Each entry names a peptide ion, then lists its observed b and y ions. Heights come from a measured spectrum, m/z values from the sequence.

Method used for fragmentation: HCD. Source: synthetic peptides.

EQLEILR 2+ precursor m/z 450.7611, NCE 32
175.119/41 "y1"
258.108/14 "b2"
288.203/49 "y2"
322.211/2 "y5++"
371.193/1 "b3"
401.287/74 "y3"
530.330/89 "y4"
643.414/100 "y5"
771.472/2 "y6"

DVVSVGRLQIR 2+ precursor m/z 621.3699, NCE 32
175.119/28 "y1"
215.103/34 "b2"
288.203/3 "y2"
314.171/10 "b3"
371.738/1 "y6++"
401.203/6 "b4"
416.262/3 "y3"
421.272/3 "y7++"
464.788/5 "y8++"
514.322/10 "y9++"
529.346/7 "y4"
563.856/100 "y10++"
713.394/4 "b7"
742.468/3 "y6"
826.478/2 "b8"
928.569/4 "y8"
954.537/7 "b9"
1027.637/1 "y9"
1067.621/10 "b10"

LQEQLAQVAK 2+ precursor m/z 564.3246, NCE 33
147.113/16 "y1"
218.150/29 "y2"
242.150/100 "b2"
317.218/22 "y3"
371.193/20 "b3"
379.232/1 "y7++"
445.277/21 "y4"
507.783/5 "y9++"
516.314/43 "y5"
612.335/3 "b5"
629.398/27 "y6"
683.372/1 "b6"
757.457/19 "y7"
811.431/1 "b7"
886.499/78 "y8"
1014.558/5 "y9"

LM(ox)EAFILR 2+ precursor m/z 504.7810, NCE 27
175.119/6 "y1"
261.127/20 "b2"
288.203/7 "y2"
390.169/8 "b3"
401.287/8 "y3"
448.239/22 "y7++"
461.206/3 "b4"
548.355/19 "y4"
608.275/2 "b5"
619.393/26 "y5"
721.359/1 "b6"
748.435/100 "y6"
895.471/15 "y7"

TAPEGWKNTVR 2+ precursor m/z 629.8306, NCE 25
173.092/3 "b2"
543.788/100 "y9++"
579.307/3 "y10++"
617.373/2 "y5"
860.474/3 "y7"
1086.569/7 "y9"

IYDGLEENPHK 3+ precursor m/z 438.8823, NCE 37
147.113/13 "y1"
277.155/5 "b2"
284.172/49 "y2"
377.180/2 "y6++"
381.224/100 "y3"
392.182/2 "b3"
433.722/2 "y7++"
449.203/4 "b4"
462.233/2 "y8++"
495.267/13 "y4"
624.310/27 "y5"
753.353/43 "y6"
866.437/6 "y7"
923.458/15 "y8"
1038.485/9 "y9"

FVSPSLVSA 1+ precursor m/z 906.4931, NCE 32
177.087/16 "y2"
247.144/64 "b2"
276.155/10 "y3"
334.176/69 "b3"
389.239/7 "y4"
431.229/18 "b4"
518.261/22 "b5"
573.324/100 "y6"
631.345/80 "b6"
660.356/18 "y7"
730.413/26 "b7"
817.445/4 "b8"

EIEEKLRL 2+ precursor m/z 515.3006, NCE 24
132.102/27 "y1"
243.134/33 "b2"
288.203/17 "y2"
372.177/8 "b3"
394.237/35 "y6++"
401.287/20 "y3"
449.753/95 "b7++"
450.779/41 "y7++"
529.382/25 "y4"
658.425/42 "y5"
787.467/100 "y6"
898.499/24 "b7"

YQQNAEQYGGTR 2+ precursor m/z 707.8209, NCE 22
292.129/100 "b2"
333.188/11 "y3"
390.210/33 "y4"
420.188/28 "b3"
534.231/11 "b4"
553.273/39 "y5"
562.260/44 "y10++"
605.268/22 "b5"
626.289/22 "y11++"
681.331/33 "y6"
734.310/11 "b6"
810.374/39 "y7"
862.369/6 "b7"
881.411/22 "y8"
995.454/39 "y9"
1025.432/6 "b8"
1123.513/72 "y10"

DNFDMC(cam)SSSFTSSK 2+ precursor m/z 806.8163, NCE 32
147.113/8 "y1"
230.077/100 "b2"
234.145/13 "y2"
321.177/26 "y3"
377.146/13 "b3"
422.225/29 "y4"
492.173/22 "b4"
495.713/3 "y9++"
561.234/4 "y10++"
569.293/13 "y5"
623.213/6 "b5"
656.325/18 "y6"
743.357/22 "y7"
783.244/2 "b6"
830.389/50 "y8"
990.420/62 "y9"
1121.460/35 "y10"
1236.487/38 "y11"
1383.556/9 "y12"